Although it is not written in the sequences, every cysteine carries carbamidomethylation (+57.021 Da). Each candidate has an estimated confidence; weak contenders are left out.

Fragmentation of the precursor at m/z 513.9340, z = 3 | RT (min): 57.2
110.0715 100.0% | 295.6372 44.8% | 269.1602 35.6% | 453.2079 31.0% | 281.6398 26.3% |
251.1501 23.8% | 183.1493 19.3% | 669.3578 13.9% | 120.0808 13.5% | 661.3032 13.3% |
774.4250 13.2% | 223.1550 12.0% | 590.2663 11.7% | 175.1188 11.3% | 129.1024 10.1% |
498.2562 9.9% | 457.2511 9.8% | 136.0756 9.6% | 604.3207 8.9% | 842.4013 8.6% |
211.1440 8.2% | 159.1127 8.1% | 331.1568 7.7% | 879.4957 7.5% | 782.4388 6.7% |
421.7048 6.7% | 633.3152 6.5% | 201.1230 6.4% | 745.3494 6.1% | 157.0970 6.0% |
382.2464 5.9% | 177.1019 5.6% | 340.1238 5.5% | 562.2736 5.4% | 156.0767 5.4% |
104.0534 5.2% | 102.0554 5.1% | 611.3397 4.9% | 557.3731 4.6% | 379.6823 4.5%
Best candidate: HLSDHAPLSAEIHL, probability 99%
PTMs: none
Mass error: -2.6 ppm
Share of listed intensity explained: 70%
Measured neutral mass: 1538.780 Da
Identified fragments: 102.0554 -> immonium E; 110.0715 -> immonium H; 183.1493 -> int PL-CO; 201.1230 -> int LS; 211.1440 -> int PL; 223.1550 -> a2+; 251.1501 -> b2+; 269.1602 -> y2+; 295.6372 -> b5++; 331.1568 -> b6++; 340.1238 -> int SDH; 379.6823 -> b7++; 382.2464 -> y3+; 453.2079 -> b4+; 498.2562 -> int PLSAE; 562.2736 -> a5+; 590.2663 -> b5+; 611.3397 -> int PLSAEI; 661.3032 -> b6+; 669.3578 -> y6+; 782.4388 -> y7+; 879.4957 -> y8+

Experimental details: Cleavage enzyme: trypsin. Which instrument and fragmentation? Q Exactive HF and HCD.